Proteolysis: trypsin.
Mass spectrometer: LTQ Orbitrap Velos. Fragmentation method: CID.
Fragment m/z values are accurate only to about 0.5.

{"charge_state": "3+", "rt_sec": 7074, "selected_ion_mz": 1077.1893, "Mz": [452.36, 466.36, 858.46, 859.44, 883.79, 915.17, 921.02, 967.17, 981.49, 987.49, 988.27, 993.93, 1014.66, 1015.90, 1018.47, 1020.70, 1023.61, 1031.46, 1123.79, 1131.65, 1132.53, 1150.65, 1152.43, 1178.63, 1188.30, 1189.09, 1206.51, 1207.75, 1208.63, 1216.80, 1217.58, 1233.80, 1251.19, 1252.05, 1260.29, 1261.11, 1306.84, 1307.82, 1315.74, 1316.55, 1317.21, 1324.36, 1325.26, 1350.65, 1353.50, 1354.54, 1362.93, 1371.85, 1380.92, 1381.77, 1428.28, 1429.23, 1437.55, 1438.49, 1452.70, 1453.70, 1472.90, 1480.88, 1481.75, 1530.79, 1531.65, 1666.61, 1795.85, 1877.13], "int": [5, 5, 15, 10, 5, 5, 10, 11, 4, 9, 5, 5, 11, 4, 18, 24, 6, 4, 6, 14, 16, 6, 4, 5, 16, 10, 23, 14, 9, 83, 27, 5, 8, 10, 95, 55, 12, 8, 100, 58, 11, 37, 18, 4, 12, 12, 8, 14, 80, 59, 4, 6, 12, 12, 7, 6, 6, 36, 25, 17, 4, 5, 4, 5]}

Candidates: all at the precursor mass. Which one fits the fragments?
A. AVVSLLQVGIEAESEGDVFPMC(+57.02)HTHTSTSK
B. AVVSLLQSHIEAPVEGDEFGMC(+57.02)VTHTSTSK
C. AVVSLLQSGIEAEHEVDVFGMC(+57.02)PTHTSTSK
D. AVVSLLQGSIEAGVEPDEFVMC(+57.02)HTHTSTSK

Best fit: C
Matching b and y ions: 7 for A, 9 for B, 18 for C and 11 for D.

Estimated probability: 0.99
Labelled peaks:
452.36 → b5-H2O
858.46 → y8
859.44 → y8 iso1
921.02 → y25 3+
967.17 → y17 2+
987.49 → y27 3+
1014.66 → y28-H2O 3+
1018.47 → y9
1020.70 → y28 3+
1031.46 → y18 2+
1131.65 → y20 2+
1132.53 → y10-NH3
1150.65 → b12-H2O
1188.30 → y21 2+
1206.51 → y11
1216.80 → y22 2+
1251.19 → y23-H2O 2+
1260.29 → y23 2+
1324.36 → y24 2+
1353.50 → y12
1354.54 → y12 iso1
1371.85 → y25-H2O 2+
1380.92 → y25 2+
1428.28 → y26-H2O 2+
1437.55 → y26 2+
1452.70 → y13
1453.70 → y13 iso1
1480.88 → y27 2+
1666.61 → y15
1795.85 → y16
1877.13 → b18